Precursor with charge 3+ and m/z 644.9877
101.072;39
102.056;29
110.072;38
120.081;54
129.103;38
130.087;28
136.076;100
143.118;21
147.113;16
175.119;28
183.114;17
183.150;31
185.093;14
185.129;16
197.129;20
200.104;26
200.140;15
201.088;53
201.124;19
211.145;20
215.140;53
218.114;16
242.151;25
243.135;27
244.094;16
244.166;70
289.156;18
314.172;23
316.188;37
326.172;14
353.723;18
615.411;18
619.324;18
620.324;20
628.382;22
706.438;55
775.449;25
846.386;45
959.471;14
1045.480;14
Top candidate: KLEGDSTDLSDQIAELQA, probability 60%
Measured neutral mass: 1931.941 Da
Peak identities:
201.09	y(2)-NH3
846.39	b(8)
101.07	imm Q
102.06	imm E
200.10	y(2)-H2O
314.17	y(3)-NH3
218.11	y(2)
959.47	b(9)

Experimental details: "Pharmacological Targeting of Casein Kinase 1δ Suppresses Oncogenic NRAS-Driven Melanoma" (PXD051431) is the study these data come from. Derived from Homo sapiens. Sample details: strain: SK-MEL-103; material: cells; treatment: bait: FLAG-S-NRAS Q61R; extract: tandem affinity purification (anti-FLAG then S-protein). Protease for the digest: trypsin. The spectra come from Q Exactive, and fragmentation was by HCD.